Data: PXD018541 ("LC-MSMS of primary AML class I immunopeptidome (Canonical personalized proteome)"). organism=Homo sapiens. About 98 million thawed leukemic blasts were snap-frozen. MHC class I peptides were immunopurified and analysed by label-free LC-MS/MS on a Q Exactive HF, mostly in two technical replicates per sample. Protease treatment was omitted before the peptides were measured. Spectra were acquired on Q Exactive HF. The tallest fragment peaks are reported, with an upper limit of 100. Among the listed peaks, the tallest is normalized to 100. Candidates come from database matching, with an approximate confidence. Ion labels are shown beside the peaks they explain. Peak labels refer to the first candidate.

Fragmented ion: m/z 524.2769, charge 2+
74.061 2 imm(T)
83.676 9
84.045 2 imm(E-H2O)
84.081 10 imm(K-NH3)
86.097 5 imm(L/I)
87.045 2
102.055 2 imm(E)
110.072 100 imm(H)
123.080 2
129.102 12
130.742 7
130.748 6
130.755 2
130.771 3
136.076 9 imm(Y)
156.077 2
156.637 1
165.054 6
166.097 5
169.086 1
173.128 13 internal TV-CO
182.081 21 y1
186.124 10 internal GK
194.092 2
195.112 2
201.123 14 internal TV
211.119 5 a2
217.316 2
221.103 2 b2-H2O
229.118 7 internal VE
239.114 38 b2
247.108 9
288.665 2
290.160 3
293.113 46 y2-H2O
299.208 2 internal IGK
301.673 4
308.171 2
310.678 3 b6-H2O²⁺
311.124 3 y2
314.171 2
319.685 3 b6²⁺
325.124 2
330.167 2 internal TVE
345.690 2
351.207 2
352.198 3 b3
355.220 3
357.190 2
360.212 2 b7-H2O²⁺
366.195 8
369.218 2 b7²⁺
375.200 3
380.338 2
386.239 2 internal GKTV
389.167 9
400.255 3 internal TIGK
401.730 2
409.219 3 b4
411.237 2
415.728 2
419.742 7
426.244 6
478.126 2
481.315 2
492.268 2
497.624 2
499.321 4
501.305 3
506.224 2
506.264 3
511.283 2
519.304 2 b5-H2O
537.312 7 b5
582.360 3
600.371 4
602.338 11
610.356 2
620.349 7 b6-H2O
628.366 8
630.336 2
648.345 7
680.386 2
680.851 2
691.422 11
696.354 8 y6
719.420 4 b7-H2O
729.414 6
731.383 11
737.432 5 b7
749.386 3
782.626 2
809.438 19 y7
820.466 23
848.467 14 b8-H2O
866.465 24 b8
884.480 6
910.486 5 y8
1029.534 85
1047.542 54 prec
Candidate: HTIGKTVEY (prob. 99%)
Mods: none
Chemical formula: C47H74N12O15
Calculated mass: 1046.5397 Da
Error: -0.4 ppm
Intensity explained: 57%
Backbone bonds with an ion: 8 of 8
Protein match: Ribosomal protein S6 kinase alpha-1 (RPS6KA1, Q15418)
Organism: Homo sapiens
Neutral mass: 1046.539 Da